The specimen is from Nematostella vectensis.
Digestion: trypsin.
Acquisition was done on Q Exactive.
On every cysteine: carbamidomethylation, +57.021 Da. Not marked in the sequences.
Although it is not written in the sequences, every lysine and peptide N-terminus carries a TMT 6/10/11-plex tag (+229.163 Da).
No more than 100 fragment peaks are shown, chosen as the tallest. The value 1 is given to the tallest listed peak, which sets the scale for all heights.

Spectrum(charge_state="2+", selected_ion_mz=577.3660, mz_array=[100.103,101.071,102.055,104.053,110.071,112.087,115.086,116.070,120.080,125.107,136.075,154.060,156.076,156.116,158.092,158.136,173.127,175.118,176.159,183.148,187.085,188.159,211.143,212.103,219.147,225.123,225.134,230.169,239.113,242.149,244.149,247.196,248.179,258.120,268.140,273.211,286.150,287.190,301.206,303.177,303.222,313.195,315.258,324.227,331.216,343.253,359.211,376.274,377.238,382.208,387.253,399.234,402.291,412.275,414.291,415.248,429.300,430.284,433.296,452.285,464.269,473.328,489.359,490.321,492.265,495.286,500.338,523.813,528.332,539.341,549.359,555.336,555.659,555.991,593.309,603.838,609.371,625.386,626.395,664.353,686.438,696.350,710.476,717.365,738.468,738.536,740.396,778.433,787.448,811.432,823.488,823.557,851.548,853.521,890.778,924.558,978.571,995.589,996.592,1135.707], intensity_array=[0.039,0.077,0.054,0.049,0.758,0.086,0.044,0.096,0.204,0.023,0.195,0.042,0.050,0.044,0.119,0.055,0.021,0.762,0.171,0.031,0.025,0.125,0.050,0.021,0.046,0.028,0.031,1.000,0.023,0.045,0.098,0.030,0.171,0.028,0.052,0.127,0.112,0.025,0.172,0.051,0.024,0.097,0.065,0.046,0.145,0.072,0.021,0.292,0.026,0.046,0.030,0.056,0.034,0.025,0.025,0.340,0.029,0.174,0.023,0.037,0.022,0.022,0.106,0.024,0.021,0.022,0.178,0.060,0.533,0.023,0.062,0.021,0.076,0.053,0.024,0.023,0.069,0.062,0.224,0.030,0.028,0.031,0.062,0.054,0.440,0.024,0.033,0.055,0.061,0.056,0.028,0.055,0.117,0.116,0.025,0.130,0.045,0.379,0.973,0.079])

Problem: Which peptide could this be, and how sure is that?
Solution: {"ANLPLLQR": 0.99}

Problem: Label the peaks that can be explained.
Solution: cleaved tag at 230.169, y(1) at 175.118, b(3) at 528.332, b(5) at 738.468, b(2) at 415.248, y(5) at 626.395, a(3) at 500.338, b(1) at 301.206, a(1) at 273.211, y(1)-17 at 158.092, b(6) at 851.548, y(7) at 853.521, y(2)-17 at 286.150, Imm-R-17 at 112.087, Imm-Q at 101.071, y(5)-17 at 609.371, b(4) at 625.386, a(5) at 710.476, y(3)-17 at 399.234, a(6) at 823.557, y(2) at 303.177, int LPL at 324.227, int PLLQ at 452.285, a(2) at 387.253

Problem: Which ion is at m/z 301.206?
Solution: The ion b(1) accounts for m/z 301.206: the first residue (A), charge 1+.

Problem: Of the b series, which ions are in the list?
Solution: b1, b2, b3, b4, b5 and b6.

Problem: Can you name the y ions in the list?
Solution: y1, y2, y5 and y7.

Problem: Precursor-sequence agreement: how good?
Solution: Theoretical m/z 577.3664; mass error -0.6 ppm.